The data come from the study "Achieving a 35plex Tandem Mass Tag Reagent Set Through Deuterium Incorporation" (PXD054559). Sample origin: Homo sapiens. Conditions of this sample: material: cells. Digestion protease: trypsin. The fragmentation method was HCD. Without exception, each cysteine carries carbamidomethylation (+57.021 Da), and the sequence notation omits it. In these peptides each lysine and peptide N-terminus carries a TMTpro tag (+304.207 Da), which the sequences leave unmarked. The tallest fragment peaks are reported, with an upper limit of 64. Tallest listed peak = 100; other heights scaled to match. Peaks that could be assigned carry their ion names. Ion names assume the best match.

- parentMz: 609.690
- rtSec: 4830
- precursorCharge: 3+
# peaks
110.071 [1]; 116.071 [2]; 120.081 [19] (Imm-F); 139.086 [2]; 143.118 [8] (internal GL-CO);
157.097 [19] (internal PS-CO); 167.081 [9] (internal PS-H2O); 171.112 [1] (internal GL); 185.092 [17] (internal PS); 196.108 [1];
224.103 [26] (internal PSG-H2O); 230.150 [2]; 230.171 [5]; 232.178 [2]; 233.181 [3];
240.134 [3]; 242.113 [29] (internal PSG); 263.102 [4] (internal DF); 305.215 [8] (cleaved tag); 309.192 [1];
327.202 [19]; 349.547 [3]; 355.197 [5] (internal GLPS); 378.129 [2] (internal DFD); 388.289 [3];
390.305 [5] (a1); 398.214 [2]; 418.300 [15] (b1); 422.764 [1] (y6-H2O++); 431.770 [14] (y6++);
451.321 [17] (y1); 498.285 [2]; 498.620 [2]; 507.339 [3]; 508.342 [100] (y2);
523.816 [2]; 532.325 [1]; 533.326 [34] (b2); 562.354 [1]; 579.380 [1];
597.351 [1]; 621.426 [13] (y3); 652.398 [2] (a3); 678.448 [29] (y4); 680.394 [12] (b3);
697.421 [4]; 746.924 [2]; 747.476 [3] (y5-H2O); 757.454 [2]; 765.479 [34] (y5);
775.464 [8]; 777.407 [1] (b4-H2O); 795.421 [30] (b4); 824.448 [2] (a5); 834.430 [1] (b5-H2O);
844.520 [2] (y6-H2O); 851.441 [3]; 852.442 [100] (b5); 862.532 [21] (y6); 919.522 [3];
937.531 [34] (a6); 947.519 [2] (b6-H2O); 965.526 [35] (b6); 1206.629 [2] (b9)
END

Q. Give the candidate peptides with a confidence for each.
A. LDFDGLPSGIGK
Conf.: 99%